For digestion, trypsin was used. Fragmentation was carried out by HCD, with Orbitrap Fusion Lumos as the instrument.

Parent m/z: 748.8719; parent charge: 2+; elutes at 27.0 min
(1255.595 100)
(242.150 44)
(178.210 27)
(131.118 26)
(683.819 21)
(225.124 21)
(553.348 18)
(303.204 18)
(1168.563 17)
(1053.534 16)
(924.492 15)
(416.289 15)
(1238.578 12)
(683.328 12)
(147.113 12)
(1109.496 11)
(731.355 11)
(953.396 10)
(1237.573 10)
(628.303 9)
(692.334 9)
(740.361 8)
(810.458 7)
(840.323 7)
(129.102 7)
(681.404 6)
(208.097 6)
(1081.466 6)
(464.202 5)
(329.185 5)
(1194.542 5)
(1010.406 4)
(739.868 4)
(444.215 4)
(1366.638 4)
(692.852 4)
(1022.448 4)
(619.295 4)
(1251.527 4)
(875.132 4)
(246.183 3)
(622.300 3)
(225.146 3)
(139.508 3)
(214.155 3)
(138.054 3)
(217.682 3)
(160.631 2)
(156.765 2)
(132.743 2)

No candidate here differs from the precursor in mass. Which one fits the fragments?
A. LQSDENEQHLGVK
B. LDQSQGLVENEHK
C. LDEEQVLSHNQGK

Answer: A

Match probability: 0.99
Peak assignments: y11 = 1255.595, b2 = 242.150, y12-NH3²⁺ = 683.819, b2-NH3 = 225.124, y5 = 553.348, y3 = 303.204, y10 = 1168.563, y9 = 1053.534, y8 = 924.492, y4 = 416.289, y11-NH3 = 1238.578, y12-H2O²⁺ = 683.328, y1 = 147.113, y11-H2O = 1237.573, y11²⁺ = 628.303, y12²⁺ = 692.334, prec-NH3²⁺ = 740.361, y7 = 810.458, y1-H2O = 129.102, y6 = 681.404, b9 = 1081.466, b3 = 329.185, b10 = 1194.542, prec-H2O²⁺ = 739.868, b4 = 444.215, y12-NH3 = 1366.638, y11-H2O²⁺ = 619.295, y2 = 246.183, a2 = 214.155